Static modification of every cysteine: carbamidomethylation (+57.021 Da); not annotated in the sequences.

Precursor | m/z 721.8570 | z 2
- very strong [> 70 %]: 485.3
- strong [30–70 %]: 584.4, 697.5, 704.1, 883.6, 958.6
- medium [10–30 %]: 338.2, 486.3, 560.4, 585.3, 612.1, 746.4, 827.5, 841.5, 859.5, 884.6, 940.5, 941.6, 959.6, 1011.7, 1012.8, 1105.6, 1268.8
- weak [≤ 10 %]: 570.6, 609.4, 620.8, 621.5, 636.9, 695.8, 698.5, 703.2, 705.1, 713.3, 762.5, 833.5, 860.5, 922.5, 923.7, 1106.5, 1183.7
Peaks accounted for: y3 (485.3); b8 (958.6); y4 (584.4); y5 (697.5); y6 (883.6); y9-H2O++ (612.1); y7 (1011.7); y3 M+1 (486.3); b7 (859.5); b8 M+1 (959.6); y2 (338.2); b8-H2O (940.5); b9 (1105.6); y6 M+1 (884.6); b6 (746.4); b8-H2O M+1 (941.6); y7 M+1 (1012.8); b7-H2O (841.5); b10 (1268.8); b5 (560.4); y4 M+1 (585.3); y5 M+1 (698.5); b9 M+1 (1106.5); precursor-H2O++ (713.3); y9++ (620.8); y8++ (570.6); b7 M+1 (860.5)
Sequences that fit:
- DSTQQWLVFYR | almost certain, 99%
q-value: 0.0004 | Precursor neutral mass: 1441.699 Da | Residues the ladder does not order: D1-S2

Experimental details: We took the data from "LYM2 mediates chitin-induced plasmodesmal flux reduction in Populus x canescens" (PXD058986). The biological material was derived from Populus tremula x Populus alba. The sample was digested using trypsin. Acquired on LTQ Orbitrap Velos. The fragment scans are low resolution (about ±0.5 m/z).